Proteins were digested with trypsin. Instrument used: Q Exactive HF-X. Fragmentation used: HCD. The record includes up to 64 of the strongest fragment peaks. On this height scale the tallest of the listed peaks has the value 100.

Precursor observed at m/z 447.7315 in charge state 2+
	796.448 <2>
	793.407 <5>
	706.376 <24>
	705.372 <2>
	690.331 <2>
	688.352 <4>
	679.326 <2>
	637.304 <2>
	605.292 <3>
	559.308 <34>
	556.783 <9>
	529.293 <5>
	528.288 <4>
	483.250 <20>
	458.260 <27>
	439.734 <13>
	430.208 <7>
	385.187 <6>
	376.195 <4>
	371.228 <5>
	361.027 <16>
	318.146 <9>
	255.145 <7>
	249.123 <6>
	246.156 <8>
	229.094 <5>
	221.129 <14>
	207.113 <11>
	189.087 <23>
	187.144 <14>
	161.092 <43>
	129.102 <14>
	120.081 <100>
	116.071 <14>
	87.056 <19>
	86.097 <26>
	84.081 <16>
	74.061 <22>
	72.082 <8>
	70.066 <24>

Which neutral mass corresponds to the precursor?
Mass (neutral) 893.448 Da, computed as (m/z − 1.00728) × 2.

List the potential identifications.
TSFTSVSR(+10.01), 0.99

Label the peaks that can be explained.
72.082 -> immonium V | 74.061 -> a1 | 120.081 -> immonium F | 161.092 -> a2 | 189.087 -> b2 | 221.129 -> internal FT-CO | 249.123 -> internal FT | 318.146 -> b3-H2O | 371.228 -> y3 | 458.260 -> y4 | 559.308 -> y5 | 605.292 -> b6-H2O | 706.376 -> y6 | 793.407 -> y7

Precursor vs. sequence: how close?
Theoretical m/z = 447.7314, thus error = +0.3 ppm.